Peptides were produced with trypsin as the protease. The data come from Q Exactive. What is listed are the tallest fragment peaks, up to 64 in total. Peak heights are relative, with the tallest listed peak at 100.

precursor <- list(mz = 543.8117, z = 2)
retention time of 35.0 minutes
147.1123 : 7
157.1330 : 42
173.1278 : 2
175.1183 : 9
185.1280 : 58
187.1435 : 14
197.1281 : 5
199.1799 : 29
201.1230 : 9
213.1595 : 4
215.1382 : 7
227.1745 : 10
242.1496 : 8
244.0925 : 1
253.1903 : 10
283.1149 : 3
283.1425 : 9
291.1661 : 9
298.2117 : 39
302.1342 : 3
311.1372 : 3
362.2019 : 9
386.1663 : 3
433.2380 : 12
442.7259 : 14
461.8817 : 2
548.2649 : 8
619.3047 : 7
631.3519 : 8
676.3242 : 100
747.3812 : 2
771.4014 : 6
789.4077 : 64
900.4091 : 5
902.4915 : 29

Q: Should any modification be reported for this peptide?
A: The answer is no.

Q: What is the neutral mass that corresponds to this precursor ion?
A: M = (m/z − 1.00728) × 2 = 1085.609 Da.

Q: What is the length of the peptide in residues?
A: Number of residues: 12.

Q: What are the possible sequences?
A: AIIIGADAAGSK - high

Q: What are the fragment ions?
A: y(1) (147.1123) | y(3) (291.1661) | y(4) (362.2019) | y(5) (433.2380) | y(6) (548.2649) | y(7) (619.3047) | y(8) (676.3242) | y(9) (789.4077) | y(10) (902.4915) | b(2) (185.1280) | b(3) (298.2117) | y(9)-18 (771.4014) | a(2) (157.1330) | internal II-28 (199.1799) | internal II (227.1745) | internal IGA (242.1496) | internal GAD (244.0925)